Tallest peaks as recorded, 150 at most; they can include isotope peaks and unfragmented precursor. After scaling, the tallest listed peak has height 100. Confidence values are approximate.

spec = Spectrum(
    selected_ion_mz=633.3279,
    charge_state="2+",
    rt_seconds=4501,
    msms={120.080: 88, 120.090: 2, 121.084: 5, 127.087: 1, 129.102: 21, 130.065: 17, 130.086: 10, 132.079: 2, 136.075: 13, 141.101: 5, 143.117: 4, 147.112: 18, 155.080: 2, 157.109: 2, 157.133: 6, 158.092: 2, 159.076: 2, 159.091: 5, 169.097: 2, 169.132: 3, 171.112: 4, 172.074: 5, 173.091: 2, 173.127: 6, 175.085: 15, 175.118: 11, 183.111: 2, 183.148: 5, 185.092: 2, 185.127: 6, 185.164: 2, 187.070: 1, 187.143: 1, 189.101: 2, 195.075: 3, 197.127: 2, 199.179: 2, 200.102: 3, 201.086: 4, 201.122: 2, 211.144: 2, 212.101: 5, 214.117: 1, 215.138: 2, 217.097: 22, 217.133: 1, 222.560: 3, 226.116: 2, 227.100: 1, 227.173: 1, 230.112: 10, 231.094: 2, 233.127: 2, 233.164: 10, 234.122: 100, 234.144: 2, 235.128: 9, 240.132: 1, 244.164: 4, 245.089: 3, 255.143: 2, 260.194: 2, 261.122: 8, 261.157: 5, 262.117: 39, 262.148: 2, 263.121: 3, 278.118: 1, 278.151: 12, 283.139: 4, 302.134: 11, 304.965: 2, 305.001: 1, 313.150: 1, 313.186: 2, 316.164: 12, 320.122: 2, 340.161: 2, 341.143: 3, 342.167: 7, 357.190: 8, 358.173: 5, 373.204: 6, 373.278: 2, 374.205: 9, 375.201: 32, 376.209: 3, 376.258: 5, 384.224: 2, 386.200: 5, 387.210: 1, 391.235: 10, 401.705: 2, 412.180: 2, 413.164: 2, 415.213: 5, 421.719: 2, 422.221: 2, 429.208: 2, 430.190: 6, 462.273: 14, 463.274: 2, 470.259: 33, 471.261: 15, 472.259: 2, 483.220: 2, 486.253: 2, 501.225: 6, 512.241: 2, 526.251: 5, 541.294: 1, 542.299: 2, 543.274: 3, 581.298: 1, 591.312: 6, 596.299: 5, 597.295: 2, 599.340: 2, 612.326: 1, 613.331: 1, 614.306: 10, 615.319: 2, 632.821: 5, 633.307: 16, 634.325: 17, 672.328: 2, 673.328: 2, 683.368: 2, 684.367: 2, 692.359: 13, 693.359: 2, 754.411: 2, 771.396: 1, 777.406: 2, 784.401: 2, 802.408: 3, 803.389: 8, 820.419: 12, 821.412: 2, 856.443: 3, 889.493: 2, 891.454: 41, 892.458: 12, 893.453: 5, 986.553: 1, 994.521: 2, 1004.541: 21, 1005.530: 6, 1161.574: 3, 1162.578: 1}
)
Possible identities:
1. NFLAQTEALMK (99%)
Molecular formula: C56H92N14O17S
Backbone bonds with an ion: 9 of 10
Precursor neutral mass: 1264.641 Da
Termini: one end was not made by the enzyme
Order taken from the database: N1-F2
Marked peaks: 120.080 is imm. F; 121.084 is imm. F 13C; 129.102 is y(1)-H2O; 130.086 is y(1)-NH3; 147.112 is y(1); 157.133 is internal LA-CO; 173.091 is internal EA-CO; 185.127 is internal LA; 200.102 is internal AQ; 201.086 is internal EA; 212.101 is internal QT-H2O; 230.112 is internal QT; 233.164 is internal FL-CO; 234.122 is a(2); 235.128 is a(2) 13C; 245.089 is b(2)-NH3; 261.157 is internal FL; 262.117 is b(2); 263.121 is b(2) 13C; 278.151 is y(2); 302.134 is internal TEA; 313.186 is internal LAQ; 357.190 is b(3)-H2O; 358.173 is b(3)-NH3; 374.205 is y(3)-NH3; 375.201 is b(3); 391.235 is y(3); 401.705 is y(7)-H2O++; 415.213 is internal TEAL; 429.208 is b(4)-NH3; 430.190 is internal AQTE; 462.273 is y(4); 463.274 is y(4) 13C; 591.312 is y(5); 692.359 is y(6); 693.359 is y(6) 13C; 802.408 is y(7)-H2O; 803.389 is y(7)-NH3; 820.419 is y(7); 891.454 is y(8); 892.458 is y(8) 13C; 1004.541 is y(9)

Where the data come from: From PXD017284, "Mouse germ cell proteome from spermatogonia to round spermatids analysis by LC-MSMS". Sample: Mus musculus. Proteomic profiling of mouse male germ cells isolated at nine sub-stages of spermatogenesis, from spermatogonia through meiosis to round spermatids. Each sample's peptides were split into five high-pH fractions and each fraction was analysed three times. Sample conditions: material: male germ cells; fraction: fraction 4. Protease used: trypsin. The peptide ions were fragmented by HCD; the mass spectrometer was Q Exactive HF.